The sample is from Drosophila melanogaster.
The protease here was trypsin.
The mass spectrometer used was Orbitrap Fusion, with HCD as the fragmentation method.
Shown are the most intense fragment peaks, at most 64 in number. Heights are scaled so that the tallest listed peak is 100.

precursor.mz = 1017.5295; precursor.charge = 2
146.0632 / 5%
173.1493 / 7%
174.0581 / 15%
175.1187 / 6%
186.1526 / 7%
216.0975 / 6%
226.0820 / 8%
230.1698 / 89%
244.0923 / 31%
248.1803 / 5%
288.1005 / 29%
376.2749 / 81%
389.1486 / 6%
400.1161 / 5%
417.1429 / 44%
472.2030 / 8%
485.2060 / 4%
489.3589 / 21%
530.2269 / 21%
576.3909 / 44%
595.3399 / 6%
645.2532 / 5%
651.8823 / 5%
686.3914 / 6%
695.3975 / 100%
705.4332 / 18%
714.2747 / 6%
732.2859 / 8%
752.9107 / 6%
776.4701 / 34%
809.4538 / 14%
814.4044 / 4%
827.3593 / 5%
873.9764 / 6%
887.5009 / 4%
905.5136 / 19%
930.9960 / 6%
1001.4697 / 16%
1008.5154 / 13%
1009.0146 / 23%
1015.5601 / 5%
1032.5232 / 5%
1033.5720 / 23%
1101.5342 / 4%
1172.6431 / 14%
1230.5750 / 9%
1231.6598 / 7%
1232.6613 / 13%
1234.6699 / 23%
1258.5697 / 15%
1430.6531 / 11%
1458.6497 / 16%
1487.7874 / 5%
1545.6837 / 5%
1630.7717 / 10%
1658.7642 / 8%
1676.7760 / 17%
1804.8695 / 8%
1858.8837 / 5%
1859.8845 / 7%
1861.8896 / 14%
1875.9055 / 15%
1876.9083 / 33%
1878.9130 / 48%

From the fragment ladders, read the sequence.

Precursor (2+) at m/z 1017.5295: neutral mass 2033.044 Da.

Series: y; read from: C-terminus; start: water plus a proton (19.018):
y1 376.2749: +357.2571 = K(+229.16)
y2 489.3589: +113.0840 = L/I
y3 576.3909: +87.0320 = S
y4 705.4332: +129.0423 = E
y5 776.4701: +71.0369 = A
y6 905.5136: +129.0435 = E
y7 1033.5720: +128.0584 = Q
From the last y ion to the whole peptide (MH+): 1000.48 = residues not identified by this step

b series, reading in from the N-terminus, initial value a proton (1.007):
b1 174.0581: +173.0508 = M with the terminal +42.01
b2 288.1005: +114.0424 = N
b3 417.1429: +129.0424 = E
b4 530.2269: +113.0840 = L/I
b5 645.2532: +115.0263 = D
b6 732.2859: +87.0327 = S
b8 1001.4697: +269.1838 = a mass that would fit L/I + R
b10 1258.5697: +257.1000 = a mass that would fit A + W, or E + Q
b12 1458.6497: +200.0800 = a mass that would fit A + E, or C + P
b13 1545.6837: +87.0340 = S
b14 1658.7642: +113.0805 = L/I
Interval from the last b ion to the full peptide (MH+ less H2O): 357.28 = K(+229.16)

That gives [+42.0106]-MNELDS{269.1838}QEAESLK[+229.1629]; these steps do not settle the rest. I and L are not distinguished.

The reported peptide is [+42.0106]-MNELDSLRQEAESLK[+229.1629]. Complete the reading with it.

The gap of 269.1838 is LR, calculated 269.185.
Peptide mass: 2033.030 Da (calculated).

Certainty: 90%
Interpreted peaks:
ion	m/z
a1	146.0632
b1	174.0581
int NE-CO	216.0975
int NE-H2O	226.0820
cleaved tag	230.1698
int NE	244.0923
b2	288.1005
y1	376.2749
a3	389.1486
b3-NH3	400.1161
b3	417.1429
int NELD	472.2030
y2	489.3589
b4	530.2269
y3	576.3909
y8^2	595.3399
b5	645.2532
y9^2	651.8823
y10-H2O^2	686.3914
y10^2	695.3975
y4	705.4332
b6-H2O	714.2747
b6	732.2859
y11^2	752.9107
y5	776.4701
y12^2	809.4538
b7-H2O	827.3593
y13^2	873.9764
y6-H2O	887.5009
y6	905.5136
y14^2	930.9960
b8	1001.4697
precursor-H2O^2	1008.5154
precursor-NH3^2	1009.0146
y7-H2O	1015.5601
y7	1033.5720
y8-NH3	1172.6431
a10	1230.5750
b10	1258.5697
a12	1430.6531
b12	1458.6497
y11-NH3	1487.7874
b13	1545.6837
a14	1630.7717
b14	1658.7642